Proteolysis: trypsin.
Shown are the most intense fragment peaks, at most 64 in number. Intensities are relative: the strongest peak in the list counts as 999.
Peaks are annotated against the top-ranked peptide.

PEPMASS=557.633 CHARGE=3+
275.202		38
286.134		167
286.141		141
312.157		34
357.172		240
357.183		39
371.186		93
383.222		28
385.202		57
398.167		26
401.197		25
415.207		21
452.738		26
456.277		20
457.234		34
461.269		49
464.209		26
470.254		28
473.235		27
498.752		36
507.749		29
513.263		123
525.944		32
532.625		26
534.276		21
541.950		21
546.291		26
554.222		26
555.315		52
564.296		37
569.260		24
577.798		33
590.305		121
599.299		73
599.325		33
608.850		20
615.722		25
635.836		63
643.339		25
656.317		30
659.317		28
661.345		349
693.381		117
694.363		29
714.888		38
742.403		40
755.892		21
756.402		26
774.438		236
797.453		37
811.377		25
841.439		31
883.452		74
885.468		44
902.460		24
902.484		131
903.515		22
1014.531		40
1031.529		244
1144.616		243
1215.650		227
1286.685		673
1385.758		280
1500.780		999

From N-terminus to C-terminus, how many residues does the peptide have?
Its length is 16 residues.

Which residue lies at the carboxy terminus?
Lysine (K).

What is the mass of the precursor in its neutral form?
Using (m/z − 1.00728) × 3, the mass is 1669.877 Da.

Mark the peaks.
ion	m/z
y2 +KK	275.202
y4 +DA	461.269
y5 +E	590.305
y6 +A	661.345
y7 +L	774.438
y8 +Q	902.484
y9 +E	1031.529
y10 +L	1144.616
y11 +A	1215.650
y12 +A	1286.685
y13 +V	1385.758
y13²⁺	693.381
y14 +D	1500.780
b3 +GID	286.141
b4 +V	385.202
y6-H2O	643.339
y8-NH3	885.468
y9-NH3²⁺	507.749
y10-NH3²⁺	564.296
y11-H2O²⁺	599.325
internal DVAA	357.172

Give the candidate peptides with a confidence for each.
GIDVAALEQLAEDAKK, very high

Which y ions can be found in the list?
y2, y4, y5, y6, y7, y8, y9, y10, y11, y12, y13 and y14.